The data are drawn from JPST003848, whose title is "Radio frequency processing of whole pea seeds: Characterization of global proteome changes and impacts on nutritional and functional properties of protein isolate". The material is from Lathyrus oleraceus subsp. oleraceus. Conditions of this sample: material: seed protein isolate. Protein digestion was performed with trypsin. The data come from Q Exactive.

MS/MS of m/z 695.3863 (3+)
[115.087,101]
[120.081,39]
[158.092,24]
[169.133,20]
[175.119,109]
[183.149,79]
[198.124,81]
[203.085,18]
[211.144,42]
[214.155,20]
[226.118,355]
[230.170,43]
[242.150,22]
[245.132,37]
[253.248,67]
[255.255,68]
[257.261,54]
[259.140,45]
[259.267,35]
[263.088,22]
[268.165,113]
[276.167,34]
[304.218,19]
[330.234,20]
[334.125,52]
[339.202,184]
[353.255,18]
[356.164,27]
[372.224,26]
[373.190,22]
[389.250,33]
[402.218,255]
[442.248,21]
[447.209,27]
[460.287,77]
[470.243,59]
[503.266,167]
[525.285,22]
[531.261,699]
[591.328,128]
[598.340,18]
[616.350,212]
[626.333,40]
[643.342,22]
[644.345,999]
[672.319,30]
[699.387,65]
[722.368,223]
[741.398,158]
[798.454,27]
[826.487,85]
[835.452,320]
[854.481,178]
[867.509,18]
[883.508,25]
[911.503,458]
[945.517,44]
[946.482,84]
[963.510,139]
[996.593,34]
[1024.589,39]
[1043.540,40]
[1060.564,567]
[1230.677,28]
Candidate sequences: {"(tmt)-GDELPLGIPQLMMALTR": "99%"}
Chemical formula: C89[13C]4H159N22[15N]O26S2
Theoretical neutral mass: 2083.1373 Da
Precursor error: -0.1 ppm
Share of listed intensity explained: 90%
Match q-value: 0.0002
Protein: Oil body-associated protein 1A (KIW84_052913, A0A9D4WRN6)
Protein's organism: Pisum sativum
Precursor neutral mass: 2083.137 Da
Residues the ladder does not order: G1-D2
Matched peaks: y1-NH3 at 158.09, y1 at 175.12, LP-CO internal at 183.15, PQ-CO internal at 198.12, MA internal at 203.09, LP internal at 211.14, QL-CO internal at 214.16, PQ internal at 226.12, intact tag at 230.17, QL internal at 242.15, LM internal at 245.13, y2-NH3 at 259.14, MM internal at 263.09, PLG internal at 268.17, y2 at 276.17, MMA internal at 334.13, IPQ internal at 339.20, y3-NH3 at 372.22, QLM internal at 373.19, y3 at 389.25, b2 at 402.22, LMMA internal at 447.21, y4 at 460.29, PQLM internal at 470.24, a3 at 503.27, b3 at 531.26, y5 at 591.33, a4 at 616.35, b4-H2O at 626.33, b4 at 644.35, PQLMMA internal at 672.32, y6 at 722.37, b5 at 741.40, a6 at 826.49, y7 at 835.45, b6 at 854.48, a7 at 883.51, b7 at 911.50, y8-NH3 at 946.48, y8 at 963.51, a8 at 996.59, b8 at 1024.59, y9-NH3 at 1043.54, y9 at 1060.56, y11 at 1230.68